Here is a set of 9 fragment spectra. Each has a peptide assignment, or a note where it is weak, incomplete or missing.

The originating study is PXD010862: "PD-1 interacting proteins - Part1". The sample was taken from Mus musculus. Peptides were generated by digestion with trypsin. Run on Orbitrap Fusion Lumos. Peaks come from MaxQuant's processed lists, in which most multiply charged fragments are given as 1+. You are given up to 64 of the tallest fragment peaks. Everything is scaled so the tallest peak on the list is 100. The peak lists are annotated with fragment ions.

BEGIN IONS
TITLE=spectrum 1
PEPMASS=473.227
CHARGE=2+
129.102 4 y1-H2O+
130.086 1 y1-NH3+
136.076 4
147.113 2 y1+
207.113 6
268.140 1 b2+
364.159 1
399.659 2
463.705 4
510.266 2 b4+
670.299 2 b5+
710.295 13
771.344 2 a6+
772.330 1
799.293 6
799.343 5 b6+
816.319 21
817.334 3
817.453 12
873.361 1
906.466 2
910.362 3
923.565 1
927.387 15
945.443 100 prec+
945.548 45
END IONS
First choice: [-17.0265]-QRLEC[+57.0215]EK - 0.90
PTMs: cyclisation to pyroglutamate on the N-terminus and carbamidomethylation on C5; Calculated mass: 944.4386 Da; Residues the ladder does not order: Q1-R2, L3-E4

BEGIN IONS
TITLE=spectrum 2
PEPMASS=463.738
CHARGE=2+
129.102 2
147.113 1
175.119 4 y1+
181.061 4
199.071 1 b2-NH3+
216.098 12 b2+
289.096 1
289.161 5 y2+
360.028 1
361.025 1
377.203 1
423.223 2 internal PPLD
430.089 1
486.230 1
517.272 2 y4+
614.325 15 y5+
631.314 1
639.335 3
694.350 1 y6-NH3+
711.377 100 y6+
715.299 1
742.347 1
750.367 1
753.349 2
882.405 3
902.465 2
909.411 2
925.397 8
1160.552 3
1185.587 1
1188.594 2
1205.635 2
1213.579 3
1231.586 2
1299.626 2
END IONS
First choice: SQPPLDNR - 0.99
PTMs: none; Calculated mass: 925.4617 Da; Residues the ladder does not order: S1-Q2, L5-D6

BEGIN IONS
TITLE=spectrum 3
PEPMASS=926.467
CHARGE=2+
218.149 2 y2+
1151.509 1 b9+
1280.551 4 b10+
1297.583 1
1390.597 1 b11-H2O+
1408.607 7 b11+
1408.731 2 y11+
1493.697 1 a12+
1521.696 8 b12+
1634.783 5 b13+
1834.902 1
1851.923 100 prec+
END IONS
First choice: TLNDMRQEYEQLIAK - 0.90
PTMs: none; Calculated mass: 1850.9196 Da; Residues the ladder does not order: T1-D4, M5-Y9, A14-K15

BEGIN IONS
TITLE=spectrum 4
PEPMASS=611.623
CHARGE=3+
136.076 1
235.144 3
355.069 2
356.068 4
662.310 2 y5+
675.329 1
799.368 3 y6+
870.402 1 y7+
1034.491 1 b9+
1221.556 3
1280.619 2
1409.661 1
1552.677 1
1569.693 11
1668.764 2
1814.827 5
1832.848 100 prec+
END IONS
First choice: RFDSELSQAHEETQR - 0.60

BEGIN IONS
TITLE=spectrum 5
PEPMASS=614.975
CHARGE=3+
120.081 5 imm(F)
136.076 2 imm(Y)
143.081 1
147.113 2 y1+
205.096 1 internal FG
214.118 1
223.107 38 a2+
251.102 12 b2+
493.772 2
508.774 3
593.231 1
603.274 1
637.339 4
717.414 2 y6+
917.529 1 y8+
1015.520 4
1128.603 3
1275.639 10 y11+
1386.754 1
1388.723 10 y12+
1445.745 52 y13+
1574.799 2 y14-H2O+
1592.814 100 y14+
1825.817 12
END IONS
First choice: SYFGLDDQSIKEIAEK - 0.90
PTMs: none; Calculated mass: 1841.9047 Da; Residues the ladder does not order: S1-Y2, D6-Q8, S9-I10, K11-E15

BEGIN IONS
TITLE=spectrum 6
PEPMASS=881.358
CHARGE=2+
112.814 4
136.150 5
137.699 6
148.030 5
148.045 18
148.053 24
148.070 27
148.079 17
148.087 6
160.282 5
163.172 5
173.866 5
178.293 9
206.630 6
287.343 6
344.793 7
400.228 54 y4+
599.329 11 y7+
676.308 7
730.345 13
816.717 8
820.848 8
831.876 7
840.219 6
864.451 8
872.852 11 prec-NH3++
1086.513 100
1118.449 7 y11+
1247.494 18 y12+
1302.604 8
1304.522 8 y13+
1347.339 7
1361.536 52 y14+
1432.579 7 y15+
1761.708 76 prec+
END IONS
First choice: GGAGSAGGEC[+57.0215]DEDGAAPAGR - 0.90
PTMs: carbamidomethylation on C10; Calculated mass: 1760.7020 Da; Residues the ladder does not order: G1-S5, C10-D13, G14-A16, P17-R20

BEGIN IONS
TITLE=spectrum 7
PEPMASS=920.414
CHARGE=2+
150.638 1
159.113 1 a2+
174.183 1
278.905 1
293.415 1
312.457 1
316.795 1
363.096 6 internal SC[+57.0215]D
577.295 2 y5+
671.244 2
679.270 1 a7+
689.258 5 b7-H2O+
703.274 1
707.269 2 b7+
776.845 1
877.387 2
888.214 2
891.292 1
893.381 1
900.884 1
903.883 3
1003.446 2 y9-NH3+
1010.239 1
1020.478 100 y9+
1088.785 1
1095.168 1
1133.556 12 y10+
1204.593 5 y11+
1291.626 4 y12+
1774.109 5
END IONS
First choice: SVSC[+57.0215]DSALPSC[+57.0215]VQNTSK - 0.90
PTMs: carbamidomethylation on C4 and carbamidomethylation on C11; Calculated mass: 1838.8139 Da; Residues the ladder does not order: S1-D5, P9-V12, Q13-K17

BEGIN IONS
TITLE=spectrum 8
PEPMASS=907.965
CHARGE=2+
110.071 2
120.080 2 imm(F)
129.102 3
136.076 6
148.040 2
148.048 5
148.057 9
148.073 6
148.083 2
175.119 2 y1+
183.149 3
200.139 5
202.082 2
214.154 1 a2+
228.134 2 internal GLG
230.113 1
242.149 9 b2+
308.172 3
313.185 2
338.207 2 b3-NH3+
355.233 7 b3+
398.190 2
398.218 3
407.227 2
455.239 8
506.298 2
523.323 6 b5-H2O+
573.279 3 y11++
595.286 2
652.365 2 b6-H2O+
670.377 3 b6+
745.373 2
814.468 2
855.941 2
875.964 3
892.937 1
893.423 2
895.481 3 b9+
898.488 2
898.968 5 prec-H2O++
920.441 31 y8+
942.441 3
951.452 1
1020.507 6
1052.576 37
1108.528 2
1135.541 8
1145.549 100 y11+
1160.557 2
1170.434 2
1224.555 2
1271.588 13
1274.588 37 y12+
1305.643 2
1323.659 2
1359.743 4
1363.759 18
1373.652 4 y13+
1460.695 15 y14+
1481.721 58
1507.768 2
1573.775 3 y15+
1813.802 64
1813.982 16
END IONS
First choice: QLLSVEPGAPGLGNC[+57.0215]FR - 0.90
PTMs: carbamidomethylation on C15; Calculated mass: 1813.9145 Da; Residues the ladder does not order: Q1-L2, P7-A9, P10-F16

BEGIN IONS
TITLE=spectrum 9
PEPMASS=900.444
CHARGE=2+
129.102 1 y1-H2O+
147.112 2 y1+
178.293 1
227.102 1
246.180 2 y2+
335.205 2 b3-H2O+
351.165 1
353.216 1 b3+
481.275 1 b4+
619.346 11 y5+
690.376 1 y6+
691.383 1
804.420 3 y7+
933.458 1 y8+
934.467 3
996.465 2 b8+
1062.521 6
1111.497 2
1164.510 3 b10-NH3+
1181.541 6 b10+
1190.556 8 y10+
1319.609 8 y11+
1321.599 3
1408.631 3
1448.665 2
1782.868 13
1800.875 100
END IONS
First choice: [-17.0265]-QKLQEEQENAPEFVK - 0.99
PTMs: cyclisation to pyroglutamate on the N-terminus; Calculated mass: 1798.8737 Da; Residues the ladder does not order: Q1-L3, E6-Q7, P11-F13